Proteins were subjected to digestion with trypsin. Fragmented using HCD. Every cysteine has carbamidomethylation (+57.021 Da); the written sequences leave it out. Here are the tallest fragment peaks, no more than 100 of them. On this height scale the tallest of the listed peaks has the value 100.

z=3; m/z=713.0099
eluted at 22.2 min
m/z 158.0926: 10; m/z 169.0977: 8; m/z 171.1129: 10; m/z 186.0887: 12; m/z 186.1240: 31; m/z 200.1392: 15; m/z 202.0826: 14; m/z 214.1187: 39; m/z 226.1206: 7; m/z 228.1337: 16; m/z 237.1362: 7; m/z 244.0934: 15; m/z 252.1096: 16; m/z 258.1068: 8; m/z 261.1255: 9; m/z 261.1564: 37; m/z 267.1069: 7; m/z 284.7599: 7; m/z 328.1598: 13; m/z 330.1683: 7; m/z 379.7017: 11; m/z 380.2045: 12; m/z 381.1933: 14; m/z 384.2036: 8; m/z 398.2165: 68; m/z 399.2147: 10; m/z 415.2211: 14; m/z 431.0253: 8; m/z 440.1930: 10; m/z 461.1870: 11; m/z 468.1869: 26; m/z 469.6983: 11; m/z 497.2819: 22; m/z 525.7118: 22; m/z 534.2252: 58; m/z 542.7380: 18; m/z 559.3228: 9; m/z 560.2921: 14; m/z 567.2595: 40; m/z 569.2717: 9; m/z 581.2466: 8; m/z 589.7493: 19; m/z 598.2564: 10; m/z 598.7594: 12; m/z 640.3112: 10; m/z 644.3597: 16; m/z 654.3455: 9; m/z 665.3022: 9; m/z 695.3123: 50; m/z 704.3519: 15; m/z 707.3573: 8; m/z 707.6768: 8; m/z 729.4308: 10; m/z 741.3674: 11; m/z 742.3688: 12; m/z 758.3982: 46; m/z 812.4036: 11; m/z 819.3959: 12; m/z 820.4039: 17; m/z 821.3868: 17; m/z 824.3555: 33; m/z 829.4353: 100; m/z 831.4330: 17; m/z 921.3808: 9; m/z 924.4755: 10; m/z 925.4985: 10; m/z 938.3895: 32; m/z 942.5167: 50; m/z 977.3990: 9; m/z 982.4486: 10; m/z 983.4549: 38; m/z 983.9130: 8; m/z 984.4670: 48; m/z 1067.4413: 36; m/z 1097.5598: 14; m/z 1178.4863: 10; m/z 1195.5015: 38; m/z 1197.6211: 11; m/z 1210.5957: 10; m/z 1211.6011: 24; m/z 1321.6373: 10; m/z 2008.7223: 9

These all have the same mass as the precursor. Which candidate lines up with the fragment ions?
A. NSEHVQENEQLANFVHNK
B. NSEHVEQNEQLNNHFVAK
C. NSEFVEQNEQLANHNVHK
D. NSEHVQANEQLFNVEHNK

Final answer: A, NSEHVQENEQLANFVHNK. Ion types: b and y; matched: 20 for A, 13 for B, 2 for C and 6 for D.

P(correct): 99%
Marked peaks:
158.0926,int AN-28
186.0887,int AN
200.1392,int VQ-28
202.0826,b2
228.1337,int VQ
237.1362,int HV
244.0934,int EN
252.1096,int HN
258.1068,int QE
261.1564,y2
379.7017,y6^2
380.2045,y3-18
381.1933,y3-17
384.2036,int FVH
398.2165,y3
415.2211,y7^2
440.1930,a4
461.1870,b8-17^2
468.1869,b4
469.6983,b8^2
497.2819,y4
525.7118,b9-17^2
534.2252,b9^2
567.2595,b5
598.2564,b10^2
598.7594,b10^2 iso1
644.3597,y5
695.3123,b6
741.3674,y6-17
758.3982,y6
812.4036,y7-17
824.3555,b7
829.4353,y7
921.3808,b8-17
925.4985,y8-17
938.3895,b8
942.5167,y8
1067.4413,b9
1178.4863,b10-17
1195.5015,b10